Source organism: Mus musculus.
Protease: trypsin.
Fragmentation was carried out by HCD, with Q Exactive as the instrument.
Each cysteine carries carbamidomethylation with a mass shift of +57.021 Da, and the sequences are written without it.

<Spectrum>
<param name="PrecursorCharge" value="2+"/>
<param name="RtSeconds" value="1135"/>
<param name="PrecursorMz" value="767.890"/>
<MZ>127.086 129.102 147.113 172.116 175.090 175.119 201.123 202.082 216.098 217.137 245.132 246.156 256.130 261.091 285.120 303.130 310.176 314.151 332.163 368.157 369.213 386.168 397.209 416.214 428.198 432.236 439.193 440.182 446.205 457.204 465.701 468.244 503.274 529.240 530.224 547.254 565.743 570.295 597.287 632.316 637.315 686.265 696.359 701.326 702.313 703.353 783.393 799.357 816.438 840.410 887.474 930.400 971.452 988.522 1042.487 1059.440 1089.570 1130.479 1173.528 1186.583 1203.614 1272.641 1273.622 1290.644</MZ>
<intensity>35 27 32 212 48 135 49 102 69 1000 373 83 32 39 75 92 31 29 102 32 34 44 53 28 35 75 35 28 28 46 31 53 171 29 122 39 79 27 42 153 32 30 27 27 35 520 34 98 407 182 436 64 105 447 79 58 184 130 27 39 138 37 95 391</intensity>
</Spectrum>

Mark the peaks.
mz,ion
175.119,y1
246.156,y2
432.236,y3
503.274,y4
632.316,y5
703.353,y6
816.438,y7
887.474,y8
988.522,y9
1089.570,y10
1203.614,y11
1290.644,y12
245.132,b2
332.163,b3
446.205,b4
547.254,b5
1186.583,y11-NH3
1272.641,y12-H2O
1273.622,y12-NH3
637.315,y12-NH3(2+)
314.151,b3-H2O
428.198,b4-H2O
529.240,b5-H2O
530.224,b5-NH3
701.326,b7-H2O
702.313,b7-NH3
217.137,a2
201.123,int. LS
202.082,int. SN
216.098,int. NT
285.120,int. SNT-H2O
303.130,int. SNT
416.214,int. LSNT

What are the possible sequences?
  MLSNTTAIAEAWAR (0.99)

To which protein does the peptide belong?
Tubulin alpha-1A chain (Tuba1a, P68369), residues 377 to 390; it is shared, with other genes numbering 6.

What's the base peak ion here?
Ion a2 is the peak at m/z 217.137: the first 2 residues (ML), charge 1+, minus CO.

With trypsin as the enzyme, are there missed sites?
The peptide contains none.

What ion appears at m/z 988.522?
m/z 988.522 corresponds to y9, i.e. the last 9 residues (TAIAEAWAR), charge 1+.